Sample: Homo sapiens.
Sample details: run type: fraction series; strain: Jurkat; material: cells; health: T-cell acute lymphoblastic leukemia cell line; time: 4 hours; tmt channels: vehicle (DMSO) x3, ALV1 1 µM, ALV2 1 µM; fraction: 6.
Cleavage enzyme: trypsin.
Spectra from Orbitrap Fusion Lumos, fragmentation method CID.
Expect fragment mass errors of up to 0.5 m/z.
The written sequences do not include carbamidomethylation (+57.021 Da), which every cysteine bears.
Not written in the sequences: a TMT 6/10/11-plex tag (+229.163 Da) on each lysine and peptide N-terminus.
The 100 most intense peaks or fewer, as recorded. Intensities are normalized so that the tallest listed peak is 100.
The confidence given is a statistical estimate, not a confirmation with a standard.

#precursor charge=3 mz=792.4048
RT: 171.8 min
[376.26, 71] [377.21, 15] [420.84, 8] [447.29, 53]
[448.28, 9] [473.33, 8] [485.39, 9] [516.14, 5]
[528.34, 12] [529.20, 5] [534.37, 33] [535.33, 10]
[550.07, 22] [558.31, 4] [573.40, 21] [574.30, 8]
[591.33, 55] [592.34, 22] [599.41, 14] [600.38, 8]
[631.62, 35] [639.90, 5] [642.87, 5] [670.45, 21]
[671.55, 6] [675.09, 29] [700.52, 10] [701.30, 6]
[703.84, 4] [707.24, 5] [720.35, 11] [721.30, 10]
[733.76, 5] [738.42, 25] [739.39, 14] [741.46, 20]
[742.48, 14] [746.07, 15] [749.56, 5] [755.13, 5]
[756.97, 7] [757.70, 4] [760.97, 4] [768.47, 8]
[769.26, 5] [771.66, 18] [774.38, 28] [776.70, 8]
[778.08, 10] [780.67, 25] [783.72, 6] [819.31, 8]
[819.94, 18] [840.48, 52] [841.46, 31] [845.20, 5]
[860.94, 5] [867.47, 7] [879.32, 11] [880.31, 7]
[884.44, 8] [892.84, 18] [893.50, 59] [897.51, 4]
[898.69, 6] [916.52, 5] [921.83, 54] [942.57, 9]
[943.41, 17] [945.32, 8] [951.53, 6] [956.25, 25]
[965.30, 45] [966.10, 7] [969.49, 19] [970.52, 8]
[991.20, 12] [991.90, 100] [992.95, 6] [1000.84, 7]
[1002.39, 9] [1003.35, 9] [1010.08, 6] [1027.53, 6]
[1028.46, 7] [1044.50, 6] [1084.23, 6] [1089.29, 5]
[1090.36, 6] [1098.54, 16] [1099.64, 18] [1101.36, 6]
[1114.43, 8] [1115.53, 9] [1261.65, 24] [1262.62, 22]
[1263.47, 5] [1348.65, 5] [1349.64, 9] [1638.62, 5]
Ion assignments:
y1: 376.26
y2: 447.29
y3: 534.37
y4: 591.33
y5: 738.42
y6: 867.47
y7: 1027.53
y8: 1114.43
y10++: 703.84
y11++: 768.47
b3: 528.34
b4: 599.41
b5: 670.45
b6: 741.46
b7: 840.48
b8: 969.49
b8++: 485.39
b9: 1098.54
b9++: 550.07
b10: 1261.65
b10++: 631.62
b11: 1348.65
b11++: 675.09
b13++: 819.31
b14++: 892.84
b15++: 921.83
b16++: 965.30
y4-H2O: 573.40
y5-H2O: 720.35
b12-H2O++: 746.07
y1 isotope: 377.21
y2 isotope: 448.28
b3 isotope: 529.20
y3 isotope: 535.33
y4 isotope: 592.34
b5 isotope: 671.55
y5 isotope: 739.39
b7 isotope: 841.46
b8 isotope: 970.52
b10 isotope: 1262.62
Best hit: NLAAAAVEEYSCEFGSAK
Assignment confidence: 0.99
PTMs: only the fixed ones; Formula: C98[13C]8H165N23[15N]2O34S; Mass error: +1.9 ppm; Matched intensity: 57%; Bond coverage: 15 of 17; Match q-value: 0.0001; From protein: Isoform B of Solute carrier family 25 member 3 (SLC25A3, Q00325-2); Order taken from the database: N1-A3